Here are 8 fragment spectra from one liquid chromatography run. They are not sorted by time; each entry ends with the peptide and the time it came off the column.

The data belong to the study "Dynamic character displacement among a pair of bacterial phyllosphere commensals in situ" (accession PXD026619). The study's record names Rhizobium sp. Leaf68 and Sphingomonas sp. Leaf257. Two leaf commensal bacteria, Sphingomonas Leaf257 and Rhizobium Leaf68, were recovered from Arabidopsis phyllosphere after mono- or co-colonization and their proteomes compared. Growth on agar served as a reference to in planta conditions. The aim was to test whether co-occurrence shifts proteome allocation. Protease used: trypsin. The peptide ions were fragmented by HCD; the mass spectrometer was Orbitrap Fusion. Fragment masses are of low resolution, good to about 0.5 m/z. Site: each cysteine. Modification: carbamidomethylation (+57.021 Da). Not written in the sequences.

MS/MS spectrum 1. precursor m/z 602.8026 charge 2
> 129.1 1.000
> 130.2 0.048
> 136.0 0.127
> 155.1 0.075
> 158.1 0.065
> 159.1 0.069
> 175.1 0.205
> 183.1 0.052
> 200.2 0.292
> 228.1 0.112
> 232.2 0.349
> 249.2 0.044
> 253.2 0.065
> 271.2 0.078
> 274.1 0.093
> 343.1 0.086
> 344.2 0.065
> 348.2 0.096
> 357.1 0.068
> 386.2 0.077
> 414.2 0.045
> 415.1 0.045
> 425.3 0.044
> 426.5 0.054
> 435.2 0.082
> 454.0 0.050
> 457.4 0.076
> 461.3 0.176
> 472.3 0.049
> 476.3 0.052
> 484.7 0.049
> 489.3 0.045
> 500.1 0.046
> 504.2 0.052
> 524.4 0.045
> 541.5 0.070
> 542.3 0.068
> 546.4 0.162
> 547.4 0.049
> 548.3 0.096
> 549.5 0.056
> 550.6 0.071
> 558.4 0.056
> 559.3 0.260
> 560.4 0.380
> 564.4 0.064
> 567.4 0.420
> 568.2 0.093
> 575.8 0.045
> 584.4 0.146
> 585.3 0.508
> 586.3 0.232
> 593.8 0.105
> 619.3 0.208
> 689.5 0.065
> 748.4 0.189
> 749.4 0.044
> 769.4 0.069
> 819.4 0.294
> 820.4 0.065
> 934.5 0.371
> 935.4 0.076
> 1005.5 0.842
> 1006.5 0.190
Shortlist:
1. AKADAEALMER (confidence 99%)
Peak labels: y1 at 175.1, y3 at 435.2, y4 at 548.3, y5 at 619.3, y6 at 748.4, y7 at 819.4, y8 at 934.5, y9 at 1005.5, y10++ at 567.4, b2 at 200.2, b3 at 271.2, b4 at 386.2, b5 at 457.4, b6 at 586.3, y1-NH3 at 158.1, b2-NH3 at 183.1, b3-H2O at 253.2, p-H2O++ at 593.8, y6 iso1 at 749.4, y7 iso1 at 820.4, y8 iso1 at 935.4, y9 iso1 at 1006.5
RT: 28.9 min

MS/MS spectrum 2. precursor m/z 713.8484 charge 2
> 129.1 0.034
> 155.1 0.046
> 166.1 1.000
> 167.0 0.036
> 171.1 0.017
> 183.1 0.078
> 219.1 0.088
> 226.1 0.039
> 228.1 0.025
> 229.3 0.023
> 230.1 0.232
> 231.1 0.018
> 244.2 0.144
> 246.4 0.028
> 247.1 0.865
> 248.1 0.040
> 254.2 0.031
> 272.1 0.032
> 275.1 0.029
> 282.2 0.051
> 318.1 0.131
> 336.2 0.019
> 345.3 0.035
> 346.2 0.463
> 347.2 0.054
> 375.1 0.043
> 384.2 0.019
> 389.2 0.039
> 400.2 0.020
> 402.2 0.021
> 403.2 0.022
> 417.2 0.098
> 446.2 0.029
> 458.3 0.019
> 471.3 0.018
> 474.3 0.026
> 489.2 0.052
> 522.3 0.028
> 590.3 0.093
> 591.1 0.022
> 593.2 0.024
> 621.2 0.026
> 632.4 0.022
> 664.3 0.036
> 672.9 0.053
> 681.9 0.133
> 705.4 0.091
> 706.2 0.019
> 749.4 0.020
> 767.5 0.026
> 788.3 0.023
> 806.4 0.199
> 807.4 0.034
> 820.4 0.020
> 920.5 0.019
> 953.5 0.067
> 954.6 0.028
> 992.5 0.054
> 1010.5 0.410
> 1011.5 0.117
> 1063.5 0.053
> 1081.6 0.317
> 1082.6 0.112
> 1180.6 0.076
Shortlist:
1. VM[Oxidation]VAGFTDTSGTPK (confidence 99%)
Peak labels: y2 at 244.2, y3 at 345.3, y4 at 402.2, y5 at 489.2, y6 at 590.3, y7 at 705.4, y8 at 806.4, y9 at 953.5, y10 at 1010.5, y11 at 1081.6, y12 at 1180.6, y13++ at 664.3, b2 at 247.1, b3 at 346.2, b4 at 417.2, b5 at 474.3, b6 at 621.2, y1-H2O at 129.1, y2-H2O at 226.1, y4-H2O at 384.2, y5-H2O at 471.3, y8-H2O at 788.3, y10-H2O at 992.5, y11-H2O at 1063.5, b2-NH3 at 230.1, b8-NH3 at 820.4, b9-H2O at 920.5, a2 at 219.1, a3 at 318.1, a4 at 389.2, a5 at 446.2, y6 iso1 at 591.1, y7 iso1 at 706.2, y8 iso1 at 807.4, y9 iso1 at 954.6, y10 iso1 at 1011.5
RT: 43.7 min

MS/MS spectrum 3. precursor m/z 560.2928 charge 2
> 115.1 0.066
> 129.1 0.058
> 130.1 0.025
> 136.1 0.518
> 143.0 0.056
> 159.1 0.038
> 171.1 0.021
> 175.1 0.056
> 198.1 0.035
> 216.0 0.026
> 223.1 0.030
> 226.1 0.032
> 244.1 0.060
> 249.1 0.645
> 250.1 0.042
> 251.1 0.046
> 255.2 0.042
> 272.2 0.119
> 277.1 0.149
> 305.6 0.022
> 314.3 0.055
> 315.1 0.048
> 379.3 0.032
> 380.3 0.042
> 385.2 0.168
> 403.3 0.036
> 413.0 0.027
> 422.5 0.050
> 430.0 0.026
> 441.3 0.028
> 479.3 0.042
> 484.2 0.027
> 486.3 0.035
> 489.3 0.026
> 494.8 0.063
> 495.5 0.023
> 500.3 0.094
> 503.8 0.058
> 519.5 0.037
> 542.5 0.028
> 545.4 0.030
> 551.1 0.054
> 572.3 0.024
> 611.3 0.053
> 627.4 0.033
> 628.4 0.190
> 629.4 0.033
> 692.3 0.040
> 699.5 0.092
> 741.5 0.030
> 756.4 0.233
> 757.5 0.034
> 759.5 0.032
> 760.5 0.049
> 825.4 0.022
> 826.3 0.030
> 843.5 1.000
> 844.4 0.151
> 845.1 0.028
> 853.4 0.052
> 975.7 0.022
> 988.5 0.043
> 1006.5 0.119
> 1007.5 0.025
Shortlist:
1. IYSGAQDLPR (confidence 99%)
Peak labels: y1 at 175.1, y2 at 272.2, y3 at 385.2, y4 at 500.3, y5 at 628.4, y6 at 699.5, y7 at 756.4, y8 at 843.5, y9 at 1006.5, y9++ at 503.8, b2 at 277.1, y2-NH3 at 255.2, y5-NH3 at 611.3, y8-H2O at 825.4, y9-H2O at 988.5, b4-H2O at 403.3, a2 at 249.1, immonium Y at 136.1, y5 iso1 at 629.4, y7 iso1 at 757.5, y8 iso1 at 844.4, y9 iso1 at 1007.5
RT: 35.8 min

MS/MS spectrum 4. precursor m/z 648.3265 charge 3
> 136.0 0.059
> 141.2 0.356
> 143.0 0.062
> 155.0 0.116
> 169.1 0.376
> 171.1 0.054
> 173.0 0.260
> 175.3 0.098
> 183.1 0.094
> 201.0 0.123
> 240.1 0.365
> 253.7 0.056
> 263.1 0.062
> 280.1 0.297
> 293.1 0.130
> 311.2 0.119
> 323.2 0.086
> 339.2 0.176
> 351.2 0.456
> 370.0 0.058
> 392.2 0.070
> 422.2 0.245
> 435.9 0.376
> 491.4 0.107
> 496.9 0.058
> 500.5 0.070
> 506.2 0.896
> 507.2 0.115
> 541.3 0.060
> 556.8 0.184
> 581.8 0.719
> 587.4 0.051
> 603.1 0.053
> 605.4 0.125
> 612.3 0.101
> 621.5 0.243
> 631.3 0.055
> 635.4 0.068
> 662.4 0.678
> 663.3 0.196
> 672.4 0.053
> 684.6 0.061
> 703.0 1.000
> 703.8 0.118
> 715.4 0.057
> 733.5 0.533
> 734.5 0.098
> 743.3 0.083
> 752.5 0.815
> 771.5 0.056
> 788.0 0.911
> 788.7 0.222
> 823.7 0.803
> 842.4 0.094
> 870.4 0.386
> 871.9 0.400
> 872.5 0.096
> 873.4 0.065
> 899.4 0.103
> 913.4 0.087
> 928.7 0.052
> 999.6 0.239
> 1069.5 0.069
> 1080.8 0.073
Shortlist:
1. EAPAAVYELEHAGVPFSR (confidence 99%)
Peak labels: y1 at 175.3, y4 at 506.2, y4++ at 253.7, y5 at 605.4, y6 at 662.4, y7 at 733.5, y8 at 870.4, y8++ at 435.9, y9 at 999.6, y9++ at 500.5, y10++ at 556.8, y11++ at 621.5, y12++ at 703.0, y13++ at 752.5, y14++ at 788.0, y15++ at 823.7, y16++ at 871.9, y16+++ at 581.8, b2 at 201.0, y3-NH3 at 392.2, y5-H2O at 587.4, y7-H2O at 715.4, y9-H2O++ at 491.4, y11-H2O++ at 612.3, y13-H2O++ at 743.3, b2-H2O at 183.1, b3-H2O at 280.1, b4-H2O at 351.2, b5-H2O at 422.2, a2 at 173.0, immonium Y at 136.0, y4 iso1 at 507.2, y6 iso1 at 663.3, y7 iso1 at 734.5
RT: 81.6 min

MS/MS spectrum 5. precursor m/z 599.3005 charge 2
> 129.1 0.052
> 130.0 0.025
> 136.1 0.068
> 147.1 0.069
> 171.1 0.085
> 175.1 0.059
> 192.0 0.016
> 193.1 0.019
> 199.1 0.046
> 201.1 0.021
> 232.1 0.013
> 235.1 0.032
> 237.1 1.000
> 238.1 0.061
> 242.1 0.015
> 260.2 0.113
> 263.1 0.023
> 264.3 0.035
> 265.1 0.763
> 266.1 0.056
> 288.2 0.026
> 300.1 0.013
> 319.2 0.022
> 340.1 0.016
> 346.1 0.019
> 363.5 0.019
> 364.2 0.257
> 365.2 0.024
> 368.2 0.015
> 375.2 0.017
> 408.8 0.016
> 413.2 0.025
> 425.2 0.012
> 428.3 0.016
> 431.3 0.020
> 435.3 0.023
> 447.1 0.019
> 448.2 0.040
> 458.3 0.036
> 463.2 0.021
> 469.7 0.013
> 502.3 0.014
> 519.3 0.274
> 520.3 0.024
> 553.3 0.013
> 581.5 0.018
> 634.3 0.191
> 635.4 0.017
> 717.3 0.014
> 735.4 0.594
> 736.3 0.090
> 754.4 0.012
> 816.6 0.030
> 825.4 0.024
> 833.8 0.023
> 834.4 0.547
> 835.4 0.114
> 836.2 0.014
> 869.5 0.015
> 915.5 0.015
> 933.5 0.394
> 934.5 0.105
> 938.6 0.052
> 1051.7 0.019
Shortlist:
1. TYVVTDACIR (confidence 99%)
Peak labels: y1 at 175.1, y2 at 288.2, y3 at 448.2, y4 at 519.3, y5 at 634.3, y6 at 735.4, y7 at 834.4, y8 at 933.5, b2 at 265.1, b3 at 364.2, b4 at 463.2, y3-NH3 at 431.3, y7-H2O at 816.6, y8-H2O++ at 458.3, a2 at 237.1, a4 at 435.3, immonium Y at 136.1, b3 iso1 at 365.2, y4 iso1 at 520.3, y5 iso1 at 635.4, y6 iso1 at 736.3, y7 iso1 at 835.4, y8 iso1 at 934.5
RT: 44.0 min

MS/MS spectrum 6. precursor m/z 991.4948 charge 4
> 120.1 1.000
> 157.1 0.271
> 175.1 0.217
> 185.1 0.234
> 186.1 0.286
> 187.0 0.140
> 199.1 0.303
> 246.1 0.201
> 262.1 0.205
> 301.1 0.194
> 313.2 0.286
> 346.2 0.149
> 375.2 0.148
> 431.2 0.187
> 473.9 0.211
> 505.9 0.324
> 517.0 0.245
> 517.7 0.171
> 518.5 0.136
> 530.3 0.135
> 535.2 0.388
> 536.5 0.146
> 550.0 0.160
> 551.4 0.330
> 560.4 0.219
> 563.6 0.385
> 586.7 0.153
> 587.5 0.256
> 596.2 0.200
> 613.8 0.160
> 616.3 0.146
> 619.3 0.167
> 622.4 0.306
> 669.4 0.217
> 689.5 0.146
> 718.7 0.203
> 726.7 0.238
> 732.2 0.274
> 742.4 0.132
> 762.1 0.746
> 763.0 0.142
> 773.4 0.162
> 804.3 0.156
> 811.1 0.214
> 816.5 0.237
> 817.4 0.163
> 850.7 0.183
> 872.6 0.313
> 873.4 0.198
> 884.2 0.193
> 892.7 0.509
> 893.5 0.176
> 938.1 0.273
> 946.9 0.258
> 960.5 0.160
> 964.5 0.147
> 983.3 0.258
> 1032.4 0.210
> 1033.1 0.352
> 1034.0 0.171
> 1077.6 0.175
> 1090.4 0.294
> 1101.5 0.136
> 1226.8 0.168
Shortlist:
1. AIQLHPLVCSAFNADFDGDQMAVHVPLSLEAQLEAR (confidence 99%)
Peak labels: y1 at 175.1, y2 at 246.1, y3 at 375.2, y5 at 616.3, y7 at 816.5, y11 at 1226.8, y11++ at 613.8, y20++ at 1090.4, b2 at 185.1, b3 at 313.2, b7 at 773.4, b8 at 872.6, b9++ at 517.0, b10++ at 560.4, b14++ at 762.1, a2 or y1-H2O at 157.1, b12++ or y6-H2O at 669.4, immonium F at 120.1, b8 iso1 at 873.4
RT: 102.8 min

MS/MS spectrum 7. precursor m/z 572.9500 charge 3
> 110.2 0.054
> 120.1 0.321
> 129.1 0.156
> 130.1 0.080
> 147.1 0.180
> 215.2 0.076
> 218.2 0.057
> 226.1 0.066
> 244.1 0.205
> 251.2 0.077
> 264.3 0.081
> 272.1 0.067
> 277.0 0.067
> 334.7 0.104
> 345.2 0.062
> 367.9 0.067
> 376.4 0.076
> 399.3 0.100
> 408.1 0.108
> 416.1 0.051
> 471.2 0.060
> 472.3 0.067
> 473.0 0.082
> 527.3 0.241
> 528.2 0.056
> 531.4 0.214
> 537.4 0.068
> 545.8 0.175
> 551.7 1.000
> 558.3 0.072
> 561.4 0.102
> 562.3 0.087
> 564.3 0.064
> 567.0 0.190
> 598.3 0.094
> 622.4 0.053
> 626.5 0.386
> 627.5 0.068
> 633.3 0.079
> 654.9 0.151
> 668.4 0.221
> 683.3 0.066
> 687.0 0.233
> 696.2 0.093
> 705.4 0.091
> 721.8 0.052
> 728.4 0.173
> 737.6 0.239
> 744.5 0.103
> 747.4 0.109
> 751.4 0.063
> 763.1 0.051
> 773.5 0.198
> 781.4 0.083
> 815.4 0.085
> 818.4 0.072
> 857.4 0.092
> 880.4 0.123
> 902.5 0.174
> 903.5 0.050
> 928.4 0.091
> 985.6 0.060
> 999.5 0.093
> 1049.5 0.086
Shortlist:
1. RLEQVFEM[Oxidation]HGETPK (confidence 99%)
Peak labels: y1 at 147.1, y2 at 244.1, y3 at 345.2, y5 at 531.4, y6 at 668.4, y6++ at 334.7, y7 at 815.4, y7++ at 408.1, y8++ at 473.0, b4 at 527.3, b4++ at 264.3, b5 at 626.5, b6 at 773.5, b7 at 902.5, b8 at 1049.5, b10++ at 622.4, b11++ at 687.0, b12++ at 737.6, y2-H2O at 226.1, y9-H2O++ at 537.4, b12-H2O++ at 728.4, a1 or y1-H2O at 129.1, b3 or y7-H2O++ at 399.3, p-H2O+++ at 567.0, immonium H at 110.2, immonium F at 120.1, b4 iso1 at 528.2, b5 iso1 at 627.5, b7 iso1 at 903.5
RT: 33.8 min

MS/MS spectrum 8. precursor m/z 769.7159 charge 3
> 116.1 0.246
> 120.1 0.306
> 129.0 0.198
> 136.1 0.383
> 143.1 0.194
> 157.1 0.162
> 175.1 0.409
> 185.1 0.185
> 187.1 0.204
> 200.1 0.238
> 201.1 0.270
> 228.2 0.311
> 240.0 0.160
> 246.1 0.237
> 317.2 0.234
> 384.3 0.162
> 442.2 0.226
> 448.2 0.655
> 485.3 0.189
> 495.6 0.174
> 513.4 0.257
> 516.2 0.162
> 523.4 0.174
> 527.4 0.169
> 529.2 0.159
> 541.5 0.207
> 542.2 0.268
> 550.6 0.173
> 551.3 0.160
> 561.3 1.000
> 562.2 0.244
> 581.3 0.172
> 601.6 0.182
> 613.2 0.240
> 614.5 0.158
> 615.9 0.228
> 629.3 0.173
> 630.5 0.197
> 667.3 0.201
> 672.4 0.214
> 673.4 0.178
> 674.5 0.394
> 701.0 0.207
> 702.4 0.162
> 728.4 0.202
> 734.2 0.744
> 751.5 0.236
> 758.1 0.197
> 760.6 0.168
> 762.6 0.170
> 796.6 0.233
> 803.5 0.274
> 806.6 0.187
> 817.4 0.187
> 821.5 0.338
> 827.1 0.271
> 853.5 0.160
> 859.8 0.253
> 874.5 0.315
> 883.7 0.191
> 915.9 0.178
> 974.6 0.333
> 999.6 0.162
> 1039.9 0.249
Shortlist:
1. GGILAEYGLSDEQGNEIIMAAR (confidence 99%)
Peak labels: y1 at 175.1, y2 at 246.1, y3 at 317.2, y4 at 448.2, y5 at 561.3, y6 at 674.5, y7 at 803.5, y9 at 974.6, b3 at 228.2, b9 at 874.5, b13++ at 667.3, b16++ at 817.4, a3 at 200.1, a5 at 384.3, immonium Y at 136.1, y5 iso1 at 562.2
RT: 91.6 min